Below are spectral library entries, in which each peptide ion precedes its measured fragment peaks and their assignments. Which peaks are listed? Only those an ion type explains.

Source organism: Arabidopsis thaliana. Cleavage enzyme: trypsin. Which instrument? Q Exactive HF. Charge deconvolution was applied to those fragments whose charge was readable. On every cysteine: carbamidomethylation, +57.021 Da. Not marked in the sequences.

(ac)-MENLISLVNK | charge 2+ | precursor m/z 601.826
673.424 / 100 y6
560.340 / 99 y5
417.144 / 69 b3
261.156 / 65 y2
244.093 / 64 int EN
174.058 / 61 b1
146.063 / 52 a1
303.101 / 38 b2
360.224 / 35 y3
530.227 / 35 b4
102.055 / 33 E immonium
226.082 / 28 int EN-H2O
786.508 / 25 y7
900.549 / 24 y8
104.053 / 22 M immonium
86.097 / 21 L/I immonium
473.308 / 18 y4
129.102 / 17 y1-H2O
1012.564 / 15 y9-NH3
147.113 / 14 y1
1029.593 / 14 y9
244.128 / 12 y2-NH3
201.124 / 11 int IS
339.166 / 11 int ENL-H2O
200.140 / 10 int NL-CO
357.176 / 10 int ENL
314.206 / 9 int LIS
389.150 / 8 a3
84.045 / 8 E-H2O immonium
216.098 / 8 int EN-CO
502.232 / 7 a4
130.086 / 6 y1-NH3
228.134 / 6 int NL
300.192 / 6 int SLV
243.145 / 6 y2-H2O
883.523 / 5 y8-NH3
413.274 / 5 int ISLV
643.309 / 2 b5
214.119 / 2 int VN
655.411 / 2 y6-H2O
How sure: firm

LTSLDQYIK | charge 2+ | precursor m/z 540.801
86.097 / 100 L/I immonium
866.462 / 69 y7
187.144 / 58 a2
215.139 / 38 b2
967.507 / 28 y8
666.345 / 19 y5
147.113 / 15 y1
197.128 / 14 b2-H2O
779.428 / 13 y6
284.160 / 11 b3-H2O
129.102 / 10 y1-H2O
551.319 / 9 y4
136.076 / 8 Y immonium
173.128 / 8 int SL-CO
423.261 / 8 y3
260.197 / 7 y2
130.086 / 6 y1-NH3
201.124 / 5 int SL
407.157 / 5 int DQY
84.081 / 5 K-NH3 immonium
101.071 / 4 Q immonium
444.207 / 4 int SLDQ
244.094 / 4 int DQ
189.087 / 3 int TS
84.045 / 3 Q-NH3 immonium
534.292 / 3 y4-NH3
848.444 / 3 y7-H2O
520.241 / 2 int LDQY
161.092 / 2 int TS-CO
171.076 / 2 int TS-H2O
533.305 / 2 y4-H2O
How sure: firm